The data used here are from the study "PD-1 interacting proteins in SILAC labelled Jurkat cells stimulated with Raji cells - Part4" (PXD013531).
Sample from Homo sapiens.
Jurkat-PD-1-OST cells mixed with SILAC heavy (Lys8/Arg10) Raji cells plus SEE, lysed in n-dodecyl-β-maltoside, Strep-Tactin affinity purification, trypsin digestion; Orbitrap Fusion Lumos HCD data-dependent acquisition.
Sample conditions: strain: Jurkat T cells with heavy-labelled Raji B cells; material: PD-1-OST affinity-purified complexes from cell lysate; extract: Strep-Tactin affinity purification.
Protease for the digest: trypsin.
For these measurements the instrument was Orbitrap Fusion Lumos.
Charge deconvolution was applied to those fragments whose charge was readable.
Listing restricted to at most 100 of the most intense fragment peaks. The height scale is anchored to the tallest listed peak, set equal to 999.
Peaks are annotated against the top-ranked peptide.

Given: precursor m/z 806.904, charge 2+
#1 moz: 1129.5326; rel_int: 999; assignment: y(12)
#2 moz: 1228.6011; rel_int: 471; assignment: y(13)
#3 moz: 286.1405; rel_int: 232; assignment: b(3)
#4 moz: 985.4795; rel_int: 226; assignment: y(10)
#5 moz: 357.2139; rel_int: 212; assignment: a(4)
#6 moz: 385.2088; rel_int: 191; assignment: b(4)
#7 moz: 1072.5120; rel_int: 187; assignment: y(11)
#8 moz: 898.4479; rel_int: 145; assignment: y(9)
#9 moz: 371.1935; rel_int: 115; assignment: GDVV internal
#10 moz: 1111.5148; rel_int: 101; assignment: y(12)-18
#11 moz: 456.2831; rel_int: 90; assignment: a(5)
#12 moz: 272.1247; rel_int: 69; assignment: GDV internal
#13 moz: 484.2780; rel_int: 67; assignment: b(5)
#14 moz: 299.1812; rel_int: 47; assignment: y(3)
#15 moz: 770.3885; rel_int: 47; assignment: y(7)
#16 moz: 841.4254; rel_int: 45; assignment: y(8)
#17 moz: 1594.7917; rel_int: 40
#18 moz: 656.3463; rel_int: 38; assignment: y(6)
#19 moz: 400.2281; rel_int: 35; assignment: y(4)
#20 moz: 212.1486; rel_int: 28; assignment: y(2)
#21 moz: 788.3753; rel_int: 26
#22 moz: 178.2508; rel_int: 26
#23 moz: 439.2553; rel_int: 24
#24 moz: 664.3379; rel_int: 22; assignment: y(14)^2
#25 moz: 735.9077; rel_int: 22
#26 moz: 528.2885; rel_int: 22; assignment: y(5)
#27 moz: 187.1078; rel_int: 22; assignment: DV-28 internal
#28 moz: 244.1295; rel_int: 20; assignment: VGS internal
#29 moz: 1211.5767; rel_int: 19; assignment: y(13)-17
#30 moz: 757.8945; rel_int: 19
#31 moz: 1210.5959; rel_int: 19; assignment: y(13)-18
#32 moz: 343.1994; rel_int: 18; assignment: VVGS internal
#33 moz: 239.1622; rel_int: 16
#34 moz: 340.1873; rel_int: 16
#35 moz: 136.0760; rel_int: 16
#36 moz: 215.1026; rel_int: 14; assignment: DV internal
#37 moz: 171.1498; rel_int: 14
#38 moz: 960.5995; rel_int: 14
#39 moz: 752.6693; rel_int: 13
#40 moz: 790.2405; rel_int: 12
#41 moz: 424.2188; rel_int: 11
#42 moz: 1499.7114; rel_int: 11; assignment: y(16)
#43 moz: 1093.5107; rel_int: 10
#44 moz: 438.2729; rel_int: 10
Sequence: IGDVVGSSGANQQTSGK[+8.0142]
Est. probability: 99%
Competing matches: n/a
Calculated mass: 1611.7944 Da
Explained intensity: 92%
Bond coverage: 14 of 16
From protein: Phospholipase A-2-activating protein (PLAA, Q9Y263)
Position in protein: 377-393
Observed mass: 1611.793 Da